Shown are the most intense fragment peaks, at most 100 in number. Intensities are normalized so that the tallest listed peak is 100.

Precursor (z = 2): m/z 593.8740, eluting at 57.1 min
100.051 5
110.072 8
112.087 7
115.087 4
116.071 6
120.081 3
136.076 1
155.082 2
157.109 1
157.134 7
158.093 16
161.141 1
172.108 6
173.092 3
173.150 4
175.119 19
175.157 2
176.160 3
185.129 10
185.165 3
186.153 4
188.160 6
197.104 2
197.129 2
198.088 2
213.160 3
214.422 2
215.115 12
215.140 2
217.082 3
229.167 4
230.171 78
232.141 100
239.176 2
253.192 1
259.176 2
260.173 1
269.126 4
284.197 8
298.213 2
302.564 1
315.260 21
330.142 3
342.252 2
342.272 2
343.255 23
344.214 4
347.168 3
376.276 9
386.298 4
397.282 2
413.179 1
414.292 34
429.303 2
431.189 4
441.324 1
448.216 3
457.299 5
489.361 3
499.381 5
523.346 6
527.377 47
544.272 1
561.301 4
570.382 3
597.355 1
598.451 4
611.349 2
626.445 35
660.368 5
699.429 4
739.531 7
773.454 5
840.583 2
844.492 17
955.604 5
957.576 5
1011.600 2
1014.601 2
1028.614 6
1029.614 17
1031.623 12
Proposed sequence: [TMT6plex]-IALVITDGR
Chance of being right: 99%
Other candidates: nothing close
Chemical formula: C50[13C]4H96N13[15N]O15 | Monoisotopic mass: 1185.7284 Da | Explained intensity: 75% | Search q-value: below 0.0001 | Protein: Collagen alpha-1(VI) chain (Col6a1, Q04857) | Measured neutral mass: 1185.733 Da | Residues whose order the peaks leave open: none
Marked peaks:
  112.09 Imm-R-NH3
  157.11 y1-H2O
  157.13 internal AL-CO
  158.09 y1-NH3
  175.12 y1
  185.13 internal AL
  185.17 internal LV-CO
  197.13 internal IT-H2O
  213.16 internal LV
  215.12 y2-NH3
  215.14 internal IT
  217.08 internal TD
  230.17 tag ion
  232.14 y2
  284.20 internal ALV
  315.26 a1
  330.14 y3-NH3
  343.26 b1
  347.17 y3
  386.30 a2
  397.28 internal ALVI
  414.29 b2
  431.19 y4-NH3
  448.22 y4
  499.38 a3
  527.38 b3
  544.27 y5-NH3
  561.30 y5
  598.45 a4
  626.45 b4
  660.37 y6
  739.53 b5
  773.45 y7
  840.58 b6
  844.49 y8
  955.60 b7

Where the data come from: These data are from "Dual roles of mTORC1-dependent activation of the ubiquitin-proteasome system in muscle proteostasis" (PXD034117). The material is from Mus musculus. The sample: material: skeletal muscle. Cleavage enzyme: trypsin. The spectra were recorded on Q Exactive HF.